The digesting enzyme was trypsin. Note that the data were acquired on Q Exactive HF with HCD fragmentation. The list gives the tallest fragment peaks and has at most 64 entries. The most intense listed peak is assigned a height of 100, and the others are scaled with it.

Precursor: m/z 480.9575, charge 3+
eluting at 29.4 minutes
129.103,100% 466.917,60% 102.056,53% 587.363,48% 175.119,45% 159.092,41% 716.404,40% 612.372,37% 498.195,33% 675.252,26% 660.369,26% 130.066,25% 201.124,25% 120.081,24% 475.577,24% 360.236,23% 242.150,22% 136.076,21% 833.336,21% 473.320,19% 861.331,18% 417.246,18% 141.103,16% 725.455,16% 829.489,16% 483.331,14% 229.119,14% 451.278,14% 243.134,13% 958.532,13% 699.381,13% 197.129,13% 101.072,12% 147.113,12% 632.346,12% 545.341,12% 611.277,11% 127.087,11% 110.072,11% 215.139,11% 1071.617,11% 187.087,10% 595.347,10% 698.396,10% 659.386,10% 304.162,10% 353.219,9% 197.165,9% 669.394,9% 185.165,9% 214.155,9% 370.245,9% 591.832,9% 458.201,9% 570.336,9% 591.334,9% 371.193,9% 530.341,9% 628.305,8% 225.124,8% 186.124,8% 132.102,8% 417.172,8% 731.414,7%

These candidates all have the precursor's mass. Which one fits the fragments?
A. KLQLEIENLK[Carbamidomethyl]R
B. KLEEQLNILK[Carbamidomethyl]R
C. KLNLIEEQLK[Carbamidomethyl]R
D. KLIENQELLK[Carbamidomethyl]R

Option A.

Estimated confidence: 90%
Explained peaks: 102.06 immonium E | 587.36 y_4 | 175.12 y_1 | 716.40 y_5 | 612.37 b_5 | 360.24 y_2 | 473.32 y_3 | 725.46 b_6 | 829.49 y_6 | 483.33 b_4 | 958.53 y_7 | 699.38 y_5-NH3 | 101.07 immonium Q | 1071.62 y_8 | 595.35 b_5-NH3 | 698.40 y_5-H2O | 353.22 b_3-NH3 | 370.25 b_3 | 591.83 y_9-NH3++ | 570.34 y_4-NH3 | 591.33 y_9-H2O++ | 371.19 internal-QLE